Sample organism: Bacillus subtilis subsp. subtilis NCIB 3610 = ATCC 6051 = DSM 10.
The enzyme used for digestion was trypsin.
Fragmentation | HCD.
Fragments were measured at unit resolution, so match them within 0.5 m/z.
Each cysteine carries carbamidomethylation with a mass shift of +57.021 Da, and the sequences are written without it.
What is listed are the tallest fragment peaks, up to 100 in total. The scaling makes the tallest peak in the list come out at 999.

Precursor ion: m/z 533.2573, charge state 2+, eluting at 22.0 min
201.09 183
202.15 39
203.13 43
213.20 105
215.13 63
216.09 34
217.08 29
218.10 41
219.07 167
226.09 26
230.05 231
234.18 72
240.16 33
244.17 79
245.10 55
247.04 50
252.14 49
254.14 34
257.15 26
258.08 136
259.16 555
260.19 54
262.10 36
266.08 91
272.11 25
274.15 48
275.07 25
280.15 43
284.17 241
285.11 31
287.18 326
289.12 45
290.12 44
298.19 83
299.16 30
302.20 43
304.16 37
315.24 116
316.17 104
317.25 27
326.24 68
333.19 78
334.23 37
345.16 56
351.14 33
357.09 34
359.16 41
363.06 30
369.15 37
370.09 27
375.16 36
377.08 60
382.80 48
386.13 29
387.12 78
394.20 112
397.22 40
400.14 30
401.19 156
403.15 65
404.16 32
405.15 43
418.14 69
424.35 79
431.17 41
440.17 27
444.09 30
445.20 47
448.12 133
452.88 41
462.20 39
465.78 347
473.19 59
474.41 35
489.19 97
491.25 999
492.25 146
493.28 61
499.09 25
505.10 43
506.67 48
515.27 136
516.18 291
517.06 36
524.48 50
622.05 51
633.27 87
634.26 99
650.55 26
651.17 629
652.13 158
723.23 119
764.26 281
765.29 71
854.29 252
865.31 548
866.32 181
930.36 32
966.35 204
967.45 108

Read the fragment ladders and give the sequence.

The neutral mass calculated from the precursor m/z 533.2573 and charge 2+ is 1064.500 Da.

y ladder as read from the C-terminus, with water plus a proton (19.018) as the base:
y2 234.18: +215.16 = a gap (could be K/Q + S, or N + T, in either order)
y3 394.20: +160.02 = C(+57.02)
y4 491.25: +97.05 = P
y5 651.17: +159.92 = C(+57.02)
y6 764.26: +113.09 = L/I
y7 865.31: +101.05 = T
y8 966.35: +101.04 = T
From the last y ion to the whole peptide (MH+): 99.16 = V

With a proton (1.007) as the starting point, the b ladder from the N-terminus reads:
b2 201.09: +200.08 = a gap (could be A + E, or L/I + S, or T + V, in either order)
b3 302.20: +101.11 = T

These singly charged ions give only part of the sequence: VTTLCPC<gap 215.16>. Read L as L or I.

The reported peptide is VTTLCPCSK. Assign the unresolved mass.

- SK: calculated 215.127, observed 215.16
The whole peptide comes to 1064.499 Da, against 1064.500 measured.

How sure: 0.99
Peak annotations: {"b2+": 201.09, "y2+": 234.18, "a3+": 274.15, "b3-H2O+": 284.17, "b3+": 302.20, "y3-NH3+": 377.08, "y3+": 394.20, "b4-H2O+": 397.22, "y4-H2O+": 473.19, "y4+": 491.25, "y4+ isotope": 492.25, "y5-H2O+": 633.27, "y5-NH3+": 634.26, "y5+": 651.17, "y5+ isotope": 652.13, "y6+": 764.26, "y6+ isotope": 765.29, "y7+": 865.31, "y7+ isotope": 866.32, "y8+": 966.35, "y8+ isotope": 967.45}